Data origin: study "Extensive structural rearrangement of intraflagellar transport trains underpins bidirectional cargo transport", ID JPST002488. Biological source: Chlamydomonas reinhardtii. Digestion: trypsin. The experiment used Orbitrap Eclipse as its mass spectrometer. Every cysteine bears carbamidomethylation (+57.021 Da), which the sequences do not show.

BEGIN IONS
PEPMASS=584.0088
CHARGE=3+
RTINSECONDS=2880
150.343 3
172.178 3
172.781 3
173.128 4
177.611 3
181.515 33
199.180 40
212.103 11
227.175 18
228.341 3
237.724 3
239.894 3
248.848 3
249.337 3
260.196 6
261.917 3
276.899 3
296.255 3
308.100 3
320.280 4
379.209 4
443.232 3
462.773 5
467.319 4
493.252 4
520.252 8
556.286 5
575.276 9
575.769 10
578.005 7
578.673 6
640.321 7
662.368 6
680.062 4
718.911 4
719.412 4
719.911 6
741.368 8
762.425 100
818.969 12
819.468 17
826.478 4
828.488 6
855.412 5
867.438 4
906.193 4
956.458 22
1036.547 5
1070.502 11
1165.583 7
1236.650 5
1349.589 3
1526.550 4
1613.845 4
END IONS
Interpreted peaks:
- y2 +IK, 260.196
- y8++, 462.773
- y11++ +ERN, 662.368
- y12++ +I, 718.911
- y13++ +S, 762.425
- y14++ +L, 818.969
- b2 +LL, 227.175
- b7, 826.478
- a2, 199.180
- precursor-H2O+++, 578.005
- int(NP), 212.103
- y12++ isotope, 719.412
- y12++ 2nd isotope, 719.911
- y14++ isotope, 819.468
First choice: LLSIERNPPIEEVIK
P(correct): 90%
Calculated monoisotopic mass: 1749.0036 Da
Mass error: +0.5 ppm
Explained intensity: 51%
Bond coverage: 6 of 14
Protein: Importin subunit alpha (CHLRE_04g215850v5, A8J9Q1)
Residues: 100-114
Observed mass: 1749.005 Da